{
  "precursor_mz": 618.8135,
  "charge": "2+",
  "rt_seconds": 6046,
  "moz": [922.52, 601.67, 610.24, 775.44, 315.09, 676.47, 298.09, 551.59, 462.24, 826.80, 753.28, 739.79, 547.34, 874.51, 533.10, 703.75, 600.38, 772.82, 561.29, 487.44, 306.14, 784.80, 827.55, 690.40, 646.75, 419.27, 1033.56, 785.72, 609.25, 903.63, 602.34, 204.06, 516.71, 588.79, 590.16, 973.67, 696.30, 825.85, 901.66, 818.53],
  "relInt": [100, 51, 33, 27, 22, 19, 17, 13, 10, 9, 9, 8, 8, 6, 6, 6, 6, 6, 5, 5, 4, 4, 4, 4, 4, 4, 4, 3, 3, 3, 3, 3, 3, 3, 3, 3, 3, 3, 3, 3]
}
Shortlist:
1. WQFVEQIMR - 99%
Chemical formula: C57H85N15O14S
Monoisotopic mass: 1235.6121 Da
Mass error: +0.3 ppm
Matched intensity: 60%
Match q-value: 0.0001
Protein match: Histidine--tRNA ligase (hisS, O32039)
Measured neutral mass: 1235.612 Da
Residues whose order the peaks leave open: W1-Q2, M8-R9
Annotation: 298.09 [b2-NH3], 306.14 [y2], 315.09 [b2], 419.27 [y3], 462.24 [b3], 547.34 [y4], 561.29 [b4], 610.24 [precursor-H2O^2], 676.47 [y5], 690.40 [b5], 775.44 [y6], 818.53 [b6], 922.52 [y7], 1033.56 [y8-NH3]

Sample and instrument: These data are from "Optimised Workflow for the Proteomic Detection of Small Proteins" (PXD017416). The sample under study is from Bacillus subtilis subsp. subtilis str. 168. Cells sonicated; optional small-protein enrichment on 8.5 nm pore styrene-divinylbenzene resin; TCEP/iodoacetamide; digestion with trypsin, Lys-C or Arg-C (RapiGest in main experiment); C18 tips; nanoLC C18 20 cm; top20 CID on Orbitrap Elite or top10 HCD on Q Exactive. Conditions of this sample: strain: 168 trp+; material: cells; extract: trypsin digest; method: LTQ Orbitrap Elite, CID. Enzymatic digestion was performed using trypsin. Fragmentation by CID. The fragment scans are low resolution (about ±0.5 m/z).